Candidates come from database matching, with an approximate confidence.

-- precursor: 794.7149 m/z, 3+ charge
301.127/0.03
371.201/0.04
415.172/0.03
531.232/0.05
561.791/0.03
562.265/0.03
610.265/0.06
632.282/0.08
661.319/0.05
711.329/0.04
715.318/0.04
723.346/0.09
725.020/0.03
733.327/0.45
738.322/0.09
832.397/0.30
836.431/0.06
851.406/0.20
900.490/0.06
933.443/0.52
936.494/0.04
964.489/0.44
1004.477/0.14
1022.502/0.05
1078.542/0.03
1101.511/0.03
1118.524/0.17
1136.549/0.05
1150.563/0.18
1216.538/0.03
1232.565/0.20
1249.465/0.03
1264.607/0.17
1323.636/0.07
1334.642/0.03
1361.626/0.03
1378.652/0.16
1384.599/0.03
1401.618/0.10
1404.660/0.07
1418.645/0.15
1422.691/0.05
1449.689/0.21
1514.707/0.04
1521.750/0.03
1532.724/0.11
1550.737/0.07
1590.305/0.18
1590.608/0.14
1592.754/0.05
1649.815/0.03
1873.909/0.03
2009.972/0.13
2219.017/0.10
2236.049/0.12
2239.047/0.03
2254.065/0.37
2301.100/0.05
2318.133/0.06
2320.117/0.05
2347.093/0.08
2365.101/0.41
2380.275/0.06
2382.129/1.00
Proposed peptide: GAPM(ox)HDLLLWNNATVTTC(cam)HSK
Assignment confidence: 90%
Other possibilities: GAP(ox)MHDLLLWNNATVTTC(cam)HSK [5%]
Formula: C102H160N30O32S2; Calculated mass: 2381.1256 Da; Mass error: -1.2 ppm; Bond coverage: 14 of 20; Source protein: C-1-tetrahydrofolate synthase, cytoplasmic (Mthfd1, Q922D8); Protein positions: 178-198; Organism: Mus musculus; Measured neutral mass: 2381.123 Da; Termini: one end was not made by the enzyme
Interpreted peaks (top candidate):
  301.127 internal-WN
  371.201 y3
  415.172 internal-WNN
  531.232 y4
  610.265 internal-PM(ox)HDL
  632.282 y5
  715.318 y6-H2O
  723.346 internal-PM(ox)HDLL
  733.327 y6
  738.322 b7
  832.397 y7
  851.406 b8
  900.490 b9-CH4SO
  933.443 y8
  936.494 a9
  964.489 b9
  1004.477 y9
  1118.524 y10
  1150.563 b10
  1232.565 y11
  1264.607 b11
  1361.626 b12-NH3
  1378.652 b12
  1401.618 y12-NH3
  1418.645 y12
  1449.689 b13
  1514.707 y13-NH3
  1532.724 b14-H2O
  1550.737 b14
  1649.815 b15
  2009.972 y17
  2254.065 y19
  2382.129 precursor

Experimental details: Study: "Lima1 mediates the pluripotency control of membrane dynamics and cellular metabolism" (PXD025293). Sample source (organism): Mus musculus. Sample details: treatment: proximity-dependent biotinylation of Lima1 interactors; extract: anti-biotin antibody enrichment of biotinylated peptides. The enzyme used for digestion was trypsin. The mass spectrometer was timsTOF Pro. The software merged each recognised isotope cluster into one peak at charge 1.